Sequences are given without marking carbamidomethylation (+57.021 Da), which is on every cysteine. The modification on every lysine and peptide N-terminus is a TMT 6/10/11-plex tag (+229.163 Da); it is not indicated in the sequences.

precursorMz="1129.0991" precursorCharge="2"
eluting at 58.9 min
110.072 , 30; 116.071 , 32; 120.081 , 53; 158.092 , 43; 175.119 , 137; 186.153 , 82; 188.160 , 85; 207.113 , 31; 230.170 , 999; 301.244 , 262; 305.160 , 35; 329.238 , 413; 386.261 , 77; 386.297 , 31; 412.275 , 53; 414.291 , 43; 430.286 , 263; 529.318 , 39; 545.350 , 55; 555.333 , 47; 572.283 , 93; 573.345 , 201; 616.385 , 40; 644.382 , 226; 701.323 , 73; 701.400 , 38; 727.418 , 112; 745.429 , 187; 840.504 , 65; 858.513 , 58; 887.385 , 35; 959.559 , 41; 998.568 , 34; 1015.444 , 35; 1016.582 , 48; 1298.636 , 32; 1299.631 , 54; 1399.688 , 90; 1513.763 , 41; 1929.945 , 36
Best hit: VTE[Methyl]ATITGLIQGEEYSFR (0.90)
Mods: methylation on E3; Intensity explained: 86%; Bonds covered: 13 of 17; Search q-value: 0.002; Species: Mus musculus; Observed mass: 2256.184 Da; Order not shown by the fragments: G12-E13, Y15-F17
Peak assignments:
  175.12 y1+ +R
  572.28 y4+ +YSF
  701.32 y5+ +E
  887.39 y7+ +GE
  1015.44 y8+ +Q
  1298.64 y11+ +GLI
  1399.69 y12+ +T
  329.24 b1+ +V
  430.29 b2+ +T
  573.35 b3+ +E[Methyl]
  644.38 b4+ +A
  745.43 b5+ +T
  858.51 b6+ +I
  959.56 b7+ +T
  1016.58 b8+ +G
  158.09 y1-NH3+
  305.16 y2-NH3+
  412.28 b2-H2O+
  555.33 b3-H2O+
  727.42 b5-H2O+
  840.50 b6-H2O+
  998.57 b8-H2O+
  301.24 a1+
  545.35 a3+
  616.39 a4+
  120.08 immonium F
  230.17 cleaved tag

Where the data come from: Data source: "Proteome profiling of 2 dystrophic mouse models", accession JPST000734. Organism: Mus musculus. Experimental condition: strain: C57BL/6 background; material: tibialis anterior muscle; health: mixed: healthy and Duchenne muscular dystrophy models; multiplexed genotypes: wild type, mdx, mdx52 (3 mice each); fraction: IEF fraction 57. Proteins were cut into peptides with trypsin. Which instrument and fragmentation? Q Exactive and HCD.